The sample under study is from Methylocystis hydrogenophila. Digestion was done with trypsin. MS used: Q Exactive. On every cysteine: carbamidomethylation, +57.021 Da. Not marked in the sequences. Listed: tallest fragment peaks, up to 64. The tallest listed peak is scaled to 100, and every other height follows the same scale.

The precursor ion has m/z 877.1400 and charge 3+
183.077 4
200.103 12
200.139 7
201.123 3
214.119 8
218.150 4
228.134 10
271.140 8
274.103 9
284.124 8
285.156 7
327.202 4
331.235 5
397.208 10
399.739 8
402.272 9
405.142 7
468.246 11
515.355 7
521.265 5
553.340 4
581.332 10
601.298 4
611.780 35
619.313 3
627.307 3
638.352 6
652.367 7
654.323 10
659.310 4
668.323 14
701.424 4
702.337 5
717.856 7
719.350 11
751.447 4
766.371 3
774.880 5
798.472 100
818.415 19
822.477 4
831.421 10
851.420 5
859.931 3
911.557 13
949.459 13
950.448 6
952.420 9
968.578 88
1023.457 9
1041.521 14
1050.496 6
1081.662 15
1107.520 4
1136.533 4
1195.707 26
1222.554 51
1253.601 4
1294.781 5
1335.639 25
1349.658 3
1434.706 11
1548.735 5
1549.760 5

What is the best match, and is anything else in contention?
AQAPDHVVMTGDIVNIGLPGEIALAK
P(correct): 0.99
Next best: none close

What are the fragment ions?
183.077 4 b_2-17
200.103 12 b_2
200.139 7 y_2-18
201.123 3 y_2-17
214.119 8 internal-VN
218.150 4 y_2
228.134 10 internal-NI
271.140 8 b_3
274.103 9 internal-TGD
284.124 8 internal-APD
285.156 7 internal-NIG
327.202 4 internal-IVN
331.235 5 y_3
397.208 10 internal-LPGE
399.739 8 y_8(2+)
402.272 9 y_4
405.142 7 internal-MTGD
468.246 11 internal-PGEIA
515.355 7 y_5
521.265 5 none
553.340 4 none
581.332 10 internal-PGEIAL
601.298 4 none
611.780 35 b_12(2+)
619.313 3 none
627.307 3 none
638.352 6 none
652.367 7 none
654.323 10 none
659.310 4 b_13-18(2+)
668.323 14 b_13(2+)
701.424 4 y_7
702.337 5 none
717.856 7 b_14(2+)
719.350 11 b_7
751.447 4 none
766.371 3 b_15-17(2+)
774.880 5 b_15(2+)
798.472 100 y_8
818.415 19 b_8
822.477 4 none
831.421 10 b_16(2+)
851.420 5 b_17-17(2+)
859.931 3 b_17(2+)
911.557 13 y_9
949.459 13 b_9
950.448 6 none
952.420 9 none
968.578 88 y_10
1023.457 9 none
1041.521 14 none
1050.496 6 b_10
1081.662 15 y_11
1107.520 4 b_11
1136.533 4 none
1195.707 26 y_12
1222.554 51 b_12
1253.601 4 none
1294.781 5 y_13
1335.639 25 b_13
1349.658 3 none
1434.706 11 b_14
1548.735 5 b_15
1549.760 5 none

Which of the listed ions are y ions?
y2, y3, y4, y5, y7, y8, y9, y10, y11, y12 and y13.

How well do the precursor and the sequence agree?
The calculated m/z equals 877.1388; accordingly, the error equals +1.4 ppm.

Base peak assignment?
The peak at m/z 798.472 is y_8: the last 8 residues (PGEIALAK), charge 1+.

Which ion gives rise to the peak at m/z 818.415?
The ion b_8 gives the peak at m/z 818.415; it corresponds to the first 8 residues (AQAPDHVV), charge 1+.